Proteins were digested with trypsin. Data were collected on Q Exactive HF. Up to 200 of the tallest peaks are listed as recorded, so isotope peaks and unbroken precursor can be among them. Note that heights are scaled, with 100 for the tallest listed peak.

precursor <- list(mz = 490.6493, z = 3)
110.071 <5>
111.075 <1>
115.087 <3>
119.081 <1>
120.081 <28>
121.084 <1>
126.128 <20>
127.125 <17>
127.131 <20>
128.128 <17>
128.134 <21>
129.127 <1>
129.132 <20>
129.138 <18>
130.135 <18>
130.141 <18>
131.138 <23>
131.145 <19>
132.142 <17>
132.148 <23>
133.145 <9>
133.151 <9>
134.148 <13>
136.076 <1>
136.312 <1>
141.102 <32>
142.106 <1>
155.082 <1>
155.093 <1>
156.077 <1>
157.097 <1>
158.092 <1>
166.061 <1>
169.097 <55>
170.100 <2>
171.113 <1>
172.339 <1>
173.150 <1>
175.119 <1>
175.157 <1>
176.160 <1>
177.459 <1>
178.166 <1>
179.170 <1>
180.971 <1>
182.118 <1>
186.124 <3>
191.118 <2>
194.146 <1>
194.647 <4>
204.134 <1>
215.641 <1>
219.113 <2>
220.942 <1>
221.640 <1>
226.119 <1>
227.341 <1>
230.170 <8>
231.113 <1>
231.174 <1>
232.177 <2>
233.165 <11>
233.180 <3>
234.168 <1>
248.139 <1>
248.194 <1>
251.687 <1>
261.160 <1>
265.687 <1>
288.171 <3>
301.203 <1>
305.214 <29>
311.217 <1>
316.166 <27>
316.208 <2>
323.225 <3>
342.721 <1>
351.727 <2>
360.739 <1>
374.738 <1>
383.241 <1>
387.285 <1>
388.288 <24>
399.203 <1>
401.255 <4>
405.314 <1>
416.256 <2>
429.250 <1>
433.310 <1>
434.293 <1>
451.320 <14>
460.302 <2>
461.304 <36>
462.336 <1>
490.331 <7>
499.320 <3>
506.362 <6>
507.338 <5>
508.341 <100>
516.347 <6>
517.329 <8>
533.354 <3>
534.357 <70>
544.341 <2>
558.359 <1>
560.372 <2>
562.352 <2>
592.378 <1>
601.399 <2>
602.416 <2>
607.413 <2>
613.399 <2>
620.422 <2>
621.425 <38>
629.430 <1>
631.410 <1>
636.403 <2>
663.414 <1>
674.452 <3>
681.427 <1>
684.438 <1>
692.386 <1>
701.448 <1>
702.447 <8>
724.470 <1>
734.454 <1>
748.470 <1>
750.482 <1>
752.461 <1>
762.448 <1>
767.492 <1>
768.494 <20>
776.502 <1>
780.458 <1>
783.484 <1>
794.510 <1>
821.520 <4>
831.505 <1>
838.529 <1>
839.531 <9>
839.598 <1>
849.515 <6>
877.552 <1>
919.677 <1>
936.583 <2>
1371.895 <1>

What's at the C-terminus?
Lysine, i.e. K.

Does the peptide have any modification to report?
Affirmative: a TMTpro tag on K2 and a TMTpro tag on K8.

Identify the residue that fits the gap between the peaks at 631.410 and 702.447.
The gap equals 71.037 and corresponds to alanine (A), which has a residue mass of 71.037.

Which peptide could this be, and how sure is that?
  TK(tmtpro)PAFIGK(tmtpro) (0.99)

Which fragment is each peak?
{"451.320": "y1", "508.341": "y2", "621.425": "y3", "311.217": "y3 2+", "768.494": "y4", "839.531": "y5", "936.583": "y6", "534.357": "b2", "631.410": "b3", "316.208": "b3 2+", "702.447": "b4", "351.727": "b4 2+", "849.515": "b5", "433.310": "y1-H2O", "434.293": "y1-NH3", "490.331": "y2-H2O", "750.482": "y4-H2O", "516.347": "b2-H2O", "517.329": "b2-NH3", "613.399": "b3-H2O", "684.438": "b4-H2O", "342.721": "b4-H2O 2+", "831.505": "b5-H2O", "416.256": "b5-H2O 2+", "506.362": "a2", "674.452": "a4", "821.520": "a5", "141.102": "PA-CO internal", "169.097": "PA internal", "171.113": "IG internal", "191.118": "AF-CO internal", "219.113": "AF internal", "233.165": "FI-CO internal", "261.160": "FI internal", "316.166": "PAF internal", "429.250": "PAFI internal", "601.399": "K(tmtpro)PA internal", "748.470": "K(tmtpro)PAF internal", "120.081": "immonium F", "305.214": "whole tag", "126.128": "reporter", "127.125": "reporter", "127.131": "reporter", "128.128": "reporter", "128.134": "reporter", "129.127": "reporter", "129.132": "reporter", "129.138": "reporter", "130.135": "reporter", "130.141": "reporter", "131.138": "reporter", "131.145": "reporter", "132.142": "reporter", "132.148": "reporter", "133.145": "reporter", "133.151": "reporter", "134.148": "reporter", "121.084": "immonium F 13C", "142.106": "PA-CO internal 13C", "170.100": "PA internal 13C", "234.168": "FI-CO internal 13C"}

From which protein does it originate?
protein-tyrosine-phosphatase (Ptprd, A0ABK0LD14), residues 1113 to 1120.